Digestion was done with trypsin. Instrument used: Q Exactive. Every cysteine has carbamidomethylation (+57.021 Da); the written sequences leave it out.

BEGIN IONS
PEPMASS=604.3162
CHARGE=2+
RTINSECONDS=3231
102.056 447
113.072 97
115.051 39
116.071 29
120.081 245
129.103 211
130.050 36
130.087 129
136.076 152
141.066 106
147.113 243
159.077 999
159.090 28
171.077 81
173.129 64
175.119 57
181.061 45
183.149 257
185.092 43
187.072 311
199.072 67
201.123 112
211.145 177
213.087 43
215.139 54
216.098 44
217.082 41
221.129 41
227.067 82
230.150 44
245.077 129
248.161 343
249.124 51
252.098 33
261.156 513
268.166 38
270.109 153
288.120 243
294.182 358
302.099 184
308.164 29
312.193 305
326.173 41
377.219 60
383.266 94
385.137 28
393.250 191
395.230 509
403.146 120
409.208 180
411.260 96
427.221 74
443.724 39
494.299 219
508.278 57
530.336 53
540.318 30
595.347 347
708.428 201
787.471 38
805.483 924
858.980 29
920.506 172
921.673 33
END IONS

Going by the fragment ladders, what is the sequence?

Precursor (2+) at m/z 604.3162: neutral mass 1206.618 Da.

y ions, from the C-terminus, starting at water plus a proton (19.018):
y1 147.113: +128.095 = K
y2 248.161: +101.048 = T
y3 395.230: +147.069 = F
y4 494.299: +99.069 = V
y5 595.347: +101.048 = T
y6 708.428: +113.081 = L/I
y7 805.483: +97.055 = P
y8 920.506: +115.023 = D
Interval from the last y ion to the full peptide (MH+): 287.12 = a gap that fits T + W (order open)

b fragments, read from the N-terminus, starting with one proton (1.007):
b2 159.077: +158.070 = a gap that fits A + S, or G + T (order open)
b3 288.120: +129.043 = E
b4 403.146: +115.026 = D

Putting the steps together: <158.070>EDPLTVFTK. This is not a full sequence. L stands for leucine or isoleucine, which have the same mass.

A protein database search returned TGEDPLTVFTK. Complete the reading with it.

Gap 158.070 -> TG (158.069)
Whole peptide: calculated 1206.613 Da, measured 1206.618.

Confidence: high
Identified fragments: [(102.056, "imm E"), (120.081, "imm F"), (129.103, "y1-H2O"), (130.087, "y1-NH3"), (141.066, "b2-H2O"), (147.113, "y1"), (159.077, "b2"), (173.129, "int. TV-CO"), (183.149, "int. PL-CO"), (185.092, "int. DP-CO"), (187.072, "int. GE"), (201.123, "int. TV"), (211.145, "int. PL"), (213.087, "int. DP"), (215.139, "int. LT"), (217.082, "int. ED-CO"), (221.129, "int. FT-CO"), (227.067, "int. ED-H2O"), (230.150, "y2-H2O"), (245.077, "int. ED"), (248.161, "y2"), (249.124, "int. FT"), (270.109, "b3-H2O"), (288.120, "b3"), (294.182, "int. PLT-H2O"), (302.099, "int. GED"), (312.193, "int. PLT"), (326.173, "int. DPL"), (377.219, "y3-H2O"), (385.137, "b4-H2O"), (395.230, "y3"), (403.146, "b4"), (411.260, "int. PLTV"), (427.221, "int. DPLT"), (494.299, "y4"), (595.347, "y5"), (708.428, "y6"), (787.471, "y7-H2O"), (805.483, "y7"), (920.506, "y8")]